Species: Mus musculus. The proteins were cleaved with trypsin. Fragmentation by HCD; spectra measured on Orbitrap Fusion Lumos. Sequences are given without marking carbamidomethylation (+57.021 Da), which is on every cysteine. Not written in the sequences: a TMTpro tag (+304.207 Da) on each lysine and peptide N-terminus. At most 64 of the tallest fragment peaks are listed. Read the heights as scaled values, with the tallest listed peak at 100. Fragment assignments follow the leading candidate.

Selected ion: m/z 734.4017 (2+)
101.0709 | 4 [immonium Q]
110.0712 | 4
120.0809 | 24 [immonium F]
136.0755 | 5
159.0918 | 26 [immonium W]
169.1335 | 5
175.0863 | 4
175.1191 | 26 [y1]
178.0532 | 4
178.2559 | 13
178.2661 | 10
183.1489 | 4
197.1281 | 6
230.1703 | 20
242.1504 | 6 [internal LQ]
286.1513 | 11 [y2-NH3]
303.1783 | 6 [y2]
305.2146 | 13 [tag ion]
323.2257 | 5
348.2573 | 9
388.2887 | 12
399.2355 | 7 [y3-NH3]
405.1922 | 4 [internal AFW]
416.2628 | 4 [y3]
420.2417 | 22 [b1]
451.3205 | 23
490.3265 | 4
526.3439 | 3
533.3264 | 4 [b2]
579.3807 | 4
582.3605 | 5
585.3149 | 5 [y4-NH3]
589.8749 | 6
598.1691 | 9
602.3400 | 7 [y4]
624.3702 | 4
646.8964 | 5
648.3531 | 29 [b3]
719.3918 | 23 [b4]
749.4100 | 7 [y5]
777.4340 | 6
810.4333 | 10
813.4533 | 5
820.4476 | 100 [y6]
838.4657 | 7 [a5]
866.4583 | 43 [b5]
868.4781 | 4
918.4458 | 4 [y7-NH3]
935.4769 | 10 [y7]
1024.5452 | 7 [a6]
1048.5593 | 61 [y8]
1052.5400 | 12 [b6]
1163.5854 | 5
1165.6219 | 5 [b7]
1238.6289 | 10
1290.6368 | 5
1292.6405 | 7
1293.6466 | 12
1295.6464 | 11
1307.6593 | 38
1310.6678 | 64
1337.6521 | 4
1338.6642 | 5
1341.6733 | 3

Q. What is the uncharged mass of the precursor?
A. 1466.789 Da, where the mass equals 2 times (m/z − 1.00728).

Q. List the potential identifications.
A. DIDAFWLQR [0.99]

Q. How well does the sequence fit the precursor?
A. Against the calculated m/z of 734.3994, the error is +3.1 ppm.